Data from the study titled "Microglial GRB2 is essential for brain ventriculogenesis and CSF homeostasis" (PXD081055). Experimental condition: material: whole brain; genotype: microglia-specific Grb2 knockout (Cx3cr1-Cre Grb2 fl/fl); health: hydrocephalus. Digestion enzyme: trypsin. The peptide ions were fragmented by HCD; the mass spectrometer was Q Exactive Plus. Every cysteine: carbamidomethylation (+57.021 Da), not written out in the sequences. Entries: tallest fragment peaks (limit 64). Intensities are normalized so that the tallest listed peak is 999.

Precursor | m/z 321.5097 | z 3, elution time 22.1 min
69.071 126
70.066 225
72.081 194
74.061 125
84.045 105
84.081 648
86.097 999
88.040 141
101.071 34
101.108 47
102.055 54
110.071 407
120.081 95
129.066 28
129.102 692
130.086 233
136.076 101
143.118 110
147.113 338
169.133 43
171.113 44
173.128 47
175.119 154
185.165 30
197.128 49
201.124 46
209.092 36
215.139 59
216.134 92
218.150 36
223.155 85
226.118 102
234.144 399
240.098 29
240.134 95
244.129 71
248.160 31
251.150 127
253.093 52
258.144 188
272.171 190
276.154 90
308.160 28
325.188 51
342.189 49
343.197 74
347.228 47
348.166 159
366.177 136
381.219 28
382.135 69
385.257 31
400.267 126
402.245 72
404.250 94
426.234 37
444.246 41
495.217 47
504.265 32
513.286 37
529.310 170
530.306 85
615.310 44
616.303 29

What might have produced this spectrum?
DKVTDGISK
Match probability: 0.99

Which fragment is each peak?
{"147.113": "y1", "74.061": "y1++", "234.144": "y2", "347.228": "y3", "404.250": "y4", "244.129": "b2", "343.197": "b3", "444.246": "b4", "129.102": "y1-H2O", "130.086": "y1-NH3", "226.118": "b2-H2O", "325.188": "b3-H2O", "426.234": "b4-H2O", "88.040": "a1", "216.134": "a2", "240.134": "int. GIS-H2O", "258.144": "int. GIS", "72.081": "Imm-V", "84.081": "Imm-K-NH3", "86.097": "Imm-L/I", "101.108": "Imm-K"}

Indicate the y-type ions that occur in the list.
y1, y2, y3 and y4.

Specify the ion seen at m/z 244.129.
You are looking at b2 at m/z 244.129, which corresponds to the first 2 residues (DK), charge 1+.

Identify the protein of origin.
Microtubule-associated protein 2 (Map2, P20357), residues 1530 to 1538.